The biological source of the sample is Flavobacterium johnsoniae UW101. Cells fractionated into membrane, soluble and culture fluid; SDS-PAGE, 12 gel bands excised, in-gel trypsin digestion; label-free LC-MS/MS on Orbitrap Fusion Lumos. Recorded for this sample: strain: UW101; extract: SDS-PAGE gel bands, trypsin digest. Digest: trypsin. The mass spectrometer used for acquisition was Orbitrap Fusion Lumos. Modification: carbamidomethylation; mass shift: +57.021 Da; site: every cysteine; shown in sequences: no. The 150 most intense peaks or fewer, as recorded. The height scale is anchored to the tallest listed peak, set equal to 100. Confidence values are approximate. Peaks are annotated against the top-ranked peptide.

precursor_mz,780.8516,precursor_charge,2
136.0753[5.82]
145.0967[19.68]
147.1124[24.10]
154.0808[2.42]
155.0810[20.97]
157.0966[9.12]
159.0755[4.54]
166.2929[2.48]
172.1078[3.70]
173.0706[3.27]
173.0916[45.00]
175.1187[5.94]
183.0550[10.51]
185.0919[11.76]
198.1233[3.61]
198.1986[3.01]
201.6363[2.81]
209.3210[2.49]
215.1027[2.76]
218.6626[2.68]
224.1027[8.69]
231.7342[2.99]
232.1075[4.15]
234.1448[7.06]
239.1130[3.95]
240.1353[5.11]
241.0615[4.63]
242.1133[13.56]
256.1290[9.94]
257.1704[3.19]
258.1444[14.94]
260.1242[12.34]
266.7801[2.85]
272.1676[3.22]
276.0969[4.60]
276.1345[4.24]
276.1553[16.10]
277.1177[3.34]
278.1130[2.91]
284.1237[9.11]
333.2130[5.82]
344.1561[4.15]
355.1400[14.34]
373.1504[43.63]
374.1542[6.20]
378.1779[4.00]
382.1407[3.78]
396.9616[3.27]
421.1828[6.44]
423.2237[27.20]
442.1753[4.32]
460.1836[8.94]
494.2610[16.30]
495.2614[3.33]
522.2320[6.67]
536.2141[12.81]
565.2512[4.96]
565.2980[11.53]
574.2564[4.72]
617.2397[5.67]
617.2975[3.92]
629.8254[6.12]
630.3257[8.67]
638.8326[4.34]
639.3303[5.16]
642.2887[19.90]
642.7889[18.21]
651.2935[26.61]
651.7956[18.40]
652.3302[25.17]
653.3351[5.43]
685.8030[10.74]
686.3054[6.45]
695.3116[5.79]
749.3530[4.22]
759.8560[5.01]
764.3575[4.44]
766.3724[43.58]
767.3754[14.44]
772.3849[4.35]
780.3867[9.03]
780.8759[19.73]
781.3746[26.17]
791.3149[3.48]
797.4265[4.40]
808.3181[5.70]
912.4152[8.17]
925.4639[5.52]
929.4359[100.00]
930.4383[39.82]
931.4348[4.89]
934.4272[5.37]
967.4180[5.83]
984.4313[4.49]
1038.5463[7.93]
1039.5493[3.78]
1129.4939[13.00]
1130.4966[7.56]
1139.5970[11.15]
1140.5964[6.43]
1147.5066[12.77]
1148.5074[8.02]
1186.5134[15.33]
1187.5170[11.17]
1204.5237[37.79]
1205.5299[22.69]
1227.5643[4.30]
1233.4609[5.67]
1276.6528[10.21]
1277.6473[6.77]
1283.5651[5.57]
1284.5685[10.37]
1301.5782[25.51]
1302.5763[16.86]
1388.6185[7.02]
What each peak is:
m/z 147.1124: y1 +K
m/z 276.1553: y2 +E
m/z 423.2237: y3 +F
m/z 494.2610: y4 +A
m/z 565.2980: y5 +A
m/z 652.3302: y6 +S
m/z 766.3724: y7 +N
m/z 929.4359: y8 +Y
m/z 1147.5066: y9 +W(+31.99)
m/z 574.2564: y9 2+
m/z 1204.5237: y10 +G
m/z 1301.5782: y11 +P
m/z 651.2935: y11 2+
m/z 1388.6185: y12 +S
m/z 173.0916: b2 +TA
m/z 260.1242: b3 +S
m/z 258.1444: y2-H2O
m/z 749.3530: y7-NH3
m/z 912.4152: y8-NH3
m/z 1129.4939: y9-H2O
m/z 565.2512: y9-H2O 2+
m/z 1186.5134: y10-H2O
m/z 1283.5651: y11-H2O
m/z 642.2887: y11-H2O 2+
m/z 685.8030: y12-H2O 2+
m/z 155.0810: b2-H2O
m/z 242.1133: b3-H2O
m/z 145.0967: a2
m/z 157.0966: internal SP-CO
m/z 159.0755: internal AS
m/z 185.0919: internal SP
m/z 256.1290: internal ASP
m/z 276.0969: internal GW(+31.99)
m/z 277.1177: internal FE
m/z 278.1130: internal YN
m/z 344.1561: internal NSAA
m/z 373.1504: internal PGW(+31.99)
m/z 382.1407: internal W(+31.99)Y
m/z 460.1836: internal SPGW(+31.99)
m/z 536.2141: internal PGW(+31.99)Y
m/z 136.0753: Y immonium
m/z 374.1542: internal PGW(+31.99) 13C
m/z 495.2614: y4 13C
m/z 642.7889: y11-H2O 2+ 13C
m/z 651.7956: y11 2+ 13C
m/z 653.3351: y6 13C
m/z 686.3054: y12-H2O 2+ 13C
m/z 767.3754: y7 13C
m/z 930.4383: y8 13C
m/z 931.4348: y8 13C2
m/z 1130.4966: y9-H2O 13C
m/z 1148.5074: y9 13C
m/z 1187.5170: y10-H2O 13C
m/z 1205.5299: y10 13C
m/z 1302.5763: y11 13C
Peptide candidates:
1. TASPGW(+31.99)YNSAAFEK (confidence 90%)
Chemical formula: C70H97N17O24 | Calculated mass: 1559.6892 Da | Error: -0.4 ppm | Precursor neutral mass: 1559.689 Da | Order not fixed by the main ion series: T1-A2